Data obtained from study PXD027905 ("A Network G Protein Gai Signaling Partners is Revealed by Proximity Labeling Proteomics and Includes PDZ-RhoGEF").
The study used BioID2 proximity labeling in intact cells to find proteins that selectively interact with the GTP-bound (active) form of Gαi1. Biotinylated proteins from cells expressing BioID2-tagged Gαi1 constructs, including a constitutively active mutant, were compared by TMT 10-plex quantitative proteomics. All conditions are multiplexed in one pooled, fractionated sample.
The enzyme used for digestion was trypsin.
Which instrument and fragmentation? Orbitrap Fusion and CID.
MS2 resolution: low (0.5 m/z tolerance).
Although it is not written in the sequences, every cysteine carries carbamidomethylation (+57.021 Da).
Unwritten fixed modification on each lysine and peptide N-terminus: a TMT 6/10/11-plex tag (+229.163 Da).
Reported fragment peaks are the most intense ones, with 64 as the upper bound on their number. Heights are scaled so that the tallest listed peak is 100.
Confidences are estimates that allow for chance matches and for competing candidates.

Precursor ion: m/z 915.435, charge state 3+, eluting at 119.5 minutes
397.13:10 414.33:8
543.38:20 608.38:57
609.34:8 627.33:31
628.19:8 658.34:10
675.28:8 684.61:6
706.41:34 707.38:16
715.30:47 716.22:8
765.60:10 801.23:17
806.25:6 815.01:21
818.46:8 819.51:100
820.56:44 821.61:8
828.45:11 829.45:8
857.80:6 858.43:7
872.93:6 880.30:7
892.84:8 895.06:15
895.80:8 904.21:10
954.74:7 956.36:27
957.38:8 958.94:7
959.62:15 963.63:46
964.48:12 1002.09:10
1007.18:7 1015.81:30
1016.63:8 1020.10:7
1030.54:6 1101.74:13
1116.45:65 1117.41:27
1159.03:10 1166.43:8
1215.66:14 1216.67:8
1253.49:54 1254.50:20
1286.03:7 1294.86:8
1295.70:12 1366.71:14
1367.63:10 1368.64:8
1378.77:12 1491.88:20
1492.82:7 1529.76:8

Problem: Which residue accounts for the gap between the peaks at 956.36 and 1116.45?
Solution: With a residue mass of 160.03, cysteine (C) with carbamidomethylation matches the gap of 160.09.

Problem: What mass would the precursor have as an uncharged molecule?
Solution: Result 2743.283 Da; calc: (m/z − 1.00728) × 3.

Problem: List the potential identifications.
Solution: ALEYIPNNAYLHCQIGCCYR, firm

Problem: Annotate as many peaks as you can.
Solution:
- 658.34: y4
- 715.30: y5 +G
- 828.45: y6 +I
- 956.36: y7 +Q
- 1116.45: y8 +C
- 1253.49: y9 +H
- 627.33: y9++
- 1366.71: y10 +L
- 1529.76: y11 +Y
- 765.60: y11++
- 801.23: y12++ +A
- 857.80: y13++ +N
- 963.63: y15++ +PN
- 1020.10: y16++ +I
- 1101.74: y17++ +Y
- 414.33: b2 +AL
- 543.38: b3 +E
- 706.41: b4 +Y
- 819.51: b5 +I
- 1030.54: b7 +PN
- 1215.66: b9 +NA
- 608.38: b9++
- 1378.77: b10 +Y
- 1491.88: b11 +L
- 815.01: b12++ +H
- 895.06: b13++ +C
- 958.94: b14++ +Q
- 1015.81: b15++ +I
- 707.38: b4 13C
- 716.22: y5 13C
- 820.56: b5 13C
- 957.38: y7 13C
- 1117.41: y8 13C
- 1216.67: b9 13C
- 1254.50: y9 13C
- 1367.63: y10 13C
- 1492.82: b11 13C

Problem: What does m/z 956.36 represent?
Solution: The ion at m/z 956.36 is y7, corresponding to the last 7 residues (QIGCCYR), charge 1+.

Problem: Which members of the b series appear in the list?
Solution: b2, b3, b4, b5, b7, b9, b10, b11, b12, b13, b14 and b15.

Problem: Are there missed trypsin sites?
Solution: Zero missed sites.